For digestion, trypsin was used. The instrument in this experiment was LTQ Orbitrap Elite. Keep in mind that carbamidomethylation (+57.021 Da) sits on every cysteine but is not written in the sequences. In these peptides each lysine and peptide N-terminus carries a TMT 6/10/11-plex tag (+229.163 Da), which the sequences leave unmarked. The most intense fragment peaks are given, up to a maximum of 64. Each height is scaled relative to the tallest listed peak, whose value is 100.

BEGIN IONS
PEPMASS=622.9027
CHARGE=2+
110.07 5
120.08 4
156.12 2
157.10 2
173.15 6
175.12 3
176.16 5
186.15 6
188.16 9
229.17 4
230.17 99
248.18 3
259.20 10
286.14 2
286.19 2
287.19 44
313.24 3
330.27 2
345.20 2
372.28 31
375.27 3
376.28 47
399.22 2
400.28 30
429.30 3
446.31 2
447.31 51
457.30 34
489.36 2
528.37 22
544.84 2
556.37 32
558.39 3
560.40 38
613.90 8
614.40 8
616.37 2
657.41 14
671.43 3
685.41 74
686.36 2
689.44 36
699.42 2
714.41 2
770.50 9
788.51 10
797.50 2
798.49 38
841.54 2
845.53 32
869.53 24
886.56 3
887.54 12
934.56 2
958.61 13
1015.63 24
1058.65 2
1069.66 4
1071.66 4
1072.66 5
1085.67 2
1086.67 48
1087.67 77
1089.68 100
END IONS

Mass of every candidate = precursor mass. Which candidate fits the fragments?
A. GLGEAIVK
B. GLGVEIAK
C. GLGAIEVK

Selected: B, GLGVEIAK. b and y ion matches: 8 for A, 14 for B and 8 for C.

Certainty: 99%
Annotated peaks:
ion	m/z
int. GV	157.10
cleaved tag	230.17
a1	259.20
int. GVE	286.14
b1	287.19
a2	372.28
y1	376.28
int. LGVE	399.22
b2	400.28
a3	429.30
y2	447.31
b3	457.30
a4	528.37
b4	556.37
y3	560.40
prec-H2O^2	613.90
prec-H2O^2 isotope	614.40
a5	657.41
y4-H2O	671.43
b5	685.41
y4	689.44
y5-H2O	770.50
y5	788.51
b6	798.49
a7	841.54
y6	845.53
b7	869.53
y7	958.61